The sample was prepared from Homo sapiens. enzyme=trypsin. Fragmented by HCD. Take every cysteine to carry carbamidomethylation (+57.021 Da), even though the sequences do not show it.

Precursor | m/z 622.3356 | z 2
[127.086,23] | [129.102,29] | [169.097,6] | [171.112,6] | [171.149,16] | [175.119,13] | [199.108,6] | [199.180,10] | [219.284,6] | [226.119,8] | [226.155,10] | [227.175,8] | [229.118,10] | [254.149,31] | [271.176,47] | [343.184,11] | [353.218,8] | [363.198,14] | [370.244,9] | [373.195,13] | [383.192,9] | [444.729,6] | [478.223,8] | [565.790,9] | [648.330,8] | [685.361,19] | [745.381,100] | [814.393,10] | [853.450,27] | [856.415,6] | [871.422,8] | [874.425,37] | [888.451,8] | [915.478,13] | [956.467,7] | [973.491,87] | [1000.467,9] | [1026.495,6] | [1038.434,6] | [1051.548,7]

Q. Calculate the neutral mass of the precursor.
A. Subtract 1.00728 from the m/z and multiply the result by 2: 1242.657 Da.

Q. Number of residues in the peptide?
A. The peptide is 11 residues long.

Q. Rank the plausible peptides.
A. [Carbamyl]-VKVEPAVDTSR, 99%

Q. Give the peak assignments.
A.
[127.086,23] n/a | [129.102,29] n/a | [169.097,6] internal PA | [171.112,6] internal AV | [171.149,16] n/a | [175.119,13] y1 | [199.108,6] n/a | [199.180,10] n/a | [219.284,6] n/a | [226.119,8] n/a | [226.155,10] n/a | [227.175,8] n/a | [229.118,10] internal VE | [254.149,31] b2-NH3 | [271.176,47] b2 | [343.184,11] n/a | [353.218,8] b3-NH3 | [363.198,14] y3 | [370.244,9] b3 | [373.195,13] y7++ | [383.192,9] internal PAVD | [444.729,6] n/a | [478.223,8] y4 | [565.790,9] n/a | [648.330,8] y6 | [685.361,19] n/a | [745.381,100] y7 | [814.393,10] n/a | [853.450,27] n/a | [856.415,6] y8-H2O | [871.422,8] n/a | [874.425,37] y8 | [888.451,8] n/a | [915.478,13] n/a | [956.467,7] y9-NH3 | [973.491,87] y9 | [1000.467,9] n/a | [1026.495,6] n/a | [1038.434,6] n/a | [1051.548,7] b10-H2O

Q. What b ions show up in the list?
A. b2 and b3.

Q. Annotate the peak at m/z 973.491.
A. m/z 973.491 is y9: the last 9 residues (VEPAVDTSR), charge 1+.

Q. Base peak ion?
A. Peak at m/z 745.381, assigned y7: the last 7 residues (PAVDTSR), charge 1+.